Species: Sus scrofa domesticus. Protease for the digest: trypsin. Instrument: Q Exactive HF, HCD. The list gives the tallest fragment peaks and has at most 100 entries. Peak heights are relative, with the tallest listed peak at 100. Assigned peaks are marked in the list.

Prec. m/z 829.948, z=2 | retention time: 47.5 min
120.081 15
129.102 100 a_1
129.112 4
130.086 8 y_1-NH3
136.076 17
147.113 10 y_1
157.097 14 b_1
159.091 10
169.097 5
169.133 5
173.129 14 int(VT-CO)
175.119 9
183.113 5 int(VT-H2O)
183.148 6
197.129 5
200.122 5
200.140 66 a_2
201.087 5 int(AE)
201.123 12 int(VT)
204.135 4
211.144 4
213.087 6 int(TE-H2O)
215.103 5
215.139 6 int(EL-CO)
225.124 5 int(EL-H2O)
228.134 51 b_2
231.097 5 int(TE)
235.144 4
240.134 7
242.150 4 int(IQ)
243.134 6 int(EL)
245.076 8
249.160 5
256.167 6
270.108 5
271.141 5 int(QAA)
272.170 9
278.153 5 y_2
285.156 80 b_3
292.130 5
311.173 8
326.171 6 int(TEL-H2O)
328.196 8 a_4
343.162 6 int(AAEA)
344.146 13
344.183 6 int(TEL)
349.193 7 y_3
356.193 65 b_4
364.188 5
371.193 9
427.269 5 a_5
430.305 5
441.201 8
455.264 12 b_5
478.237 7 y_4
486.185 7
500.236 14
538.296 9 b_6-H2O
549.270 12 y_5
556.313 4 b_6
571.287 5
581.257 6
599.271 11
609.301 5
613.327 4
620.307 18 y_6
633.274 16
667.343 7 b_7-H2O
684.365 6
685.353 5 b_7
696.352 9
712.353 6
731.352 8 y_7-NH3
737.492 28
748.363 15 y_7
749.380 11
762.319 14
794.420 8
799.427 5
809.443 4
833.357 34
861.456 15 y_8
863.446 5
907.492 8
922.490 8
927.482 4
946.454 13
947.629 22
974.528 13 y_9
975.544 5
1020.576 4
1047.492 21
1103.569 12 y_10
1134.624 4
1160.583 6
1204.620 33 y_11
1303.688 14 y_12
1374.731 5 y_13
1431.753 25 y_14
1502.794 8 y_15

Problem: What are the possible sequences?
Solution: [Carbamidomethyl]-VAGAVTELIQAAEAMK [0.90]

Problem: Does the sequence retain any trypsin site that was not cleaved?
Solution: No missed cleavages.

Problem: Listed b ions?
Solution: b1, b2, b3, b4, b5, b6 and b7.

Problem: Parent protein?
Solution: Talin 2 (TLN2, A0A8D1AWZ4), residues 2277 to 2292 (other genes whose proteins hold it: 1).

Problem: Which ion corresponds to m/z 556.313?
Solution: That peak, m/z 556.313, is b_6: the first 6 residues (VAGAVT), charge 1+.